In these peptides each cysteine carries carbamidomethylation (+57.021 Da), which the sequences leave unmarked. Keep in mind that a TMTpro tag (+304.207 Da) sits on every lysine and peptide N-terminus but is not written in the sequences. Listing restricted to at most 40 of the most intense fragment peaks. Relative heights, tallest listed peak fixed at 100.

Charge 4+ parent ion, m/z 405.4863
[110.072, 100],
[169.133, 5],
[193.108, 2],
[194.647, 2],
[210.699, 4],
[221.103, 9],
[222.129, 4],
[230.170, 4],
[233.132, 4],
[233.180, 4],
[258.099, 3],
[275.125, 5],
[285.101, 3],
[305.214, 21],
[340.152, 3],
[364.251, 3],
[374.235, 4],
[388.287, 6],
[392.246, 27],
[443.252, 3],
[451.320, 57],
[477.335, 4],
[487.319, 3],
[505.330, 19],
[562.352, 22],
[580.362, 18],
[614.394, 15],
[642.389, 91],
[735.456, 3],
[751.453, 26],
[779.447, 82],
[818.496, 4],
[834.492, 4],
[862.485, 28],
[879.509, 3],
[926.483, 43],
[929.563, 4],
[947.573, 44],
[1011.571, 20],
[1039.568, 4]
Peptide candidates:
1. SLHHM(ox)IEK | 99%
Modifications: oxidation on M5
Precursor mass error: +0.2 ppm
Cleavages seen: 7 of 7
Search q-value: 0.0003
From protein: Annexin (ANXA6, A0A9F2NVL4)
Species: Python bivittatus
Neutral mass: 1617.916 Da
Stretches of unproven order: none
Annotated peaks: {"imm. H": 110.072, "int(HH)": 275.125, "int(HM(ox))": 285.101, "whole tag": 305.214, "a1": 364.251, "b1": 392.246, "y1": 451.320, "a2": 477.335, "b2-H2O": 487.319, "b2": 505.330, "y2-H2O": 562.352, "y2": 580.362, "a3": 614.394, "b3": 642.389, "a4": 751.453, "b4": 779.447, "b5-CH4SO": 862.485, "b5": 926.483, "a6": 1011.571, "b6": 1039.568}

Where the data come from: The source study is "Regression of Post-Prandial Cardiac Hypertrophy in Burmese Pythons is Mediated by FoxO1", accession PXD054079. Source species: Python bivittatus. Cleaved with trypsin. Spectrometer: Q Exactive HF-X. Peaks come from MaxQuant's processed lists, in which most multiply charged fragments are given as 1+.